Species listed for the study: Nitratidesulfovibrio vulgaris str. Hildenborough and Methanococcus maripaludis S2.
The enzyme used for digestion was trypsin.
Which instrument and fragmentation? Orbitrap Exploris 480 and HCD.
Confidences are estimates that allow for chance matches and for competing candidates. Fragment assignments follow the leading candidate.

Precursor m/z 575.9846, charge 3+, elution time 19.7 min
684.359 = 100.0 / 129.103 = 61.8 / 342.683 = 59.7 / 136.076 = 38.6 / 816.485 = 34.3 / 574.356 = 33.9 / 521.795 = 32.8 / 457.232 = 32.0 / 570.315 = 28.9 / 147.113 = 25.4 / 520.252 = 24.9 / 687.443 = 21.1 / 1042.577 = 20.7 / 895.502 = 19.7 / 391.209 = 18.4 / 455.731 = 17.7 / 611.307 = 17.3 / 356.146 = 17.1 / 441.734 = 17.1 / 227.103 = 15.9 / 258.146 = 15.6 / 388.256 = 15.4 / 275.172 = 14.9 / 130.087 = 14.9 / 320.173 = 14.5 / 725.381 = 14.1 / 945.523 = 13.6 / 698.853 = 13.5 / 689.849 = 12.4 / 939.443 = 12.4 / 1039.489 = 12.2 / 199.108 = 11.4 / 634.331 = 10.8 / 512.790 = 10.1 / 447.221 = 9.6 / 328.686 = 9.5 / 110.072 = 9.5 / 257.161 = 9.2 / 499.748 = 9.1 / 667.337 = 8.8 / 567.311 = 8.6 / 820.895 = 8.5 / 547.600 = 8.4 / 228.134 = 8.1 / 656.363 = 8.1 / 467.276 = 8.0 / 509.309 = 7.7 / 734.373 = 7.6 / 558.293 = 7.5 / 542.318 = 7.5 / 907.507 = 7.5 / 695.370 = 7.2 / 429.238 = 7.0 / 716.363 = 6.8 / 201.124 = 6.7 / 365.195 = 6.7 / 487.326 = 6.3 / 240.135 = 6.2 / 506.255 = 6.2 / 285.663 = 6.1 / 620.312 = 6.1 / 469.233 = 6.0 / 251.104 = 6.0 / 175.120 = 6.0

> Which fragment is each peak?
ion	m/z
y1	147.11
y2	275.17
y3	388.26
y4	487.33
y5	574.36
y6	687.44
y7	816.49
y8	945.52
y9	1042.58
y9^2	521.80
b2	320.17
b3	457.23
b4	570.32
b4^2	285.66
b5	684.36
b5^2	342.68
b6^2	391.21
b7^2	455.73
b8	1039.49
b8^2	520.25
b10^2	620.31
y1-H2O	129.10
y1-NH3	130.09
y2-H2O	257.16
y2-NH3	258.15
y9-H2O^2	512.79
y12-NH3^2	695.37
b5-NH3	667.34
b7-NH3^2	447.22
b10-H2O^2	611.31
a3	429.24
a4	542.32
a5	656.36
internal PE-CO	199.11
internal IS	201.12
internal PE	227.10
internal LN	228.13
internal PEE	356.15
internal HLN	365.20
internal PEEI	469.23
imm H	110.07
imm Y	136.08

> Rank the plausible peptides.
YRHLNPEEISVIQK (almost certain)

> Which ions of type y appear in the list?
y1, y2, y3, y4, y5, y6, y7, y8 and y9.